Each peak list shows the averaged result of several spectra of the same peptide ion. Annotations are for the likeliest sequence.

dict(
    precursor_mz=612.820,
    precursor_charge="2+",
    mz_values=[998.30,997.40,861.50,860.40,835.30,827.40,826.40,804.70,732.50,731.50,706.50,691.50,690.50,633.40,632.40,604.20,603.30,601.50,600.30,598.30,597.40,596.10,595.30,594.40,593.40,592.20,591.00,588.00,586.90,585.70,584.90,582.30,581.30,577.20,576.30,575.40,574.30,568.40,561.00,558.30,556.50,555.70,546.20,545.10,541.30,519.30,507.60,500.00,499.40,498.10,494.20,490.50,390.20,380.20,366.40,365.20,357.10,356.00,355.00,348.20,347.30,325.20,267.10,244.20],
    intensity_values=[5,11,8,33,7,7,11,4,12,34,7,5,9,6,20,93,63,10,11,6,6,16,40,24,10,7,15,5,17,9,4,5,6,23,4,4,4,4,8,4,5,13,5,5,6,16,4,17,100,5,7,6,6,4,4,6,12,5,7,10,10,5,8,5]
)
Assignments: {"y(3) +QSR": 390.20, "y(4) +E": 519.30, "y(5) +L": 632.40, "y(6) +V": 731.50, "y(7) +E": 860.40, "y(8)(2+) +H": 499.40, "b(3) +NLH": 365.20, "b(4) +E": 494.20, "b(5) +V": 593.40, "b(6) +L": 706.50, "y(2)-18": 244.20, "b(3)-18": 347.30, "b(5)-18": 575.40, "b(5)-17": 576.30, "p-18(2+)": 604.20, "y(5) M+1": 633.40, "y(6) M+1": 732.50, "y(7) M+1": 861.50}
Peptide matches:
- NLHEVLEQSR (very strong)
Mods: none | Elemental formula: C51H85N17O18 | Calculated mass: 1223.6258 Da | Bonds covered: 6 of 9 | Residues the ladder does not order: N1-L2, Q8-R10

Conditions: Species of origin: Schizosaccharomyces pombe. The data were collected using CID fragmentation. MS2 resolution: low (0.5 m/z tolerance).